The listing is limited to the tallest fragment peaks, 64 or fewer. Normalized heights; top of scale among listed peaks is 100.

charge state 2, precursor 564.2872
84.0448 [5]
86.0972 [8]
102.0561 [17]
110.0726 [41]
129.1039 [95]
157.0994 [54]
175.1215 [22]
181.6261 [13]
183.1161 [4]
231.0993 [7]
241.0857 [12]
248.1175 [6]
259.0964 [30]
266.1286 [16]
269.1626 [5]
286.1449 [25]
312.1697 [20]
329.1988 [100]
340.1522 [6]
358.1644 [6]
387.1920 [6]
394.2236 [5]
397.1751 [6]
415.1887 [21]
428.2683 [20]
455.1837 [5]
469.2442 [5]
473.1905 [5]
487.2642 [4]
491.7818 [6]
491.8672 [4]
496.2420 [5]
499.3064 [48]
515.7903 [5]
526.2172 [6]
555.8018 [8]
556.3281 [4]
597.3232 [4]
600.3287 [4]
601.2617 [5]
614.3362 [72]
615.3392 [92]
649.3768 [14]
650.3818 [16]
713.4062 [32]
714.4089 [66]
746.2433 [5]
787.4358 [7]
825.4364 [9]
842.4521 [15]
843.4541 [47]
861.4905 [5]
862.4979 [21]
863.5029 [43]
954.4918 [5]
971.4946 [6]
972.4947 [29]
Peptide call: GVEEVDAVPGR
Conf.: 99%
Mass error: -1.8 ppm; Matched intensity: 54%; Cleavages seen: 8 of 10; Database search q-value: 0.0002; Neutral mass: 1126.560 Da; Stretches of unproven order: G1-V2, P9-G10
Peak identities: 84.0448 imm. E-H2O, 102.0561 imm. E, 129.1039 a(2), 157.0994 b(2), 175.1215 y(1), 231.0993 EE-CO internal, 241.0857 EE-H2O internal, 259.0964 EE internal, 286.1449 b(3), 312.1697 y(3)-NH3, 329.1988 y(3), 358.1644 VEE internal, 387.1920 a(4), 397.1751 b(4)-H2O, 415.1887 b(4), 428.2683 y(4), 499.3064 y(5), 614.3362 y(6), 713.4062 y(7), 842.4521 y(8), 971.4946 y(9)

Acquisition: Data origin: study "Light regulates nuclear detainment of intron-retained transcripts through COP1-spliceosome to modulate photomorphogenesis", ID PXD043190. The sample was obtained from Arabidopsis thaliana. Protease: trypsin. These are HCD spectra acquired on Orbitrap Fusion.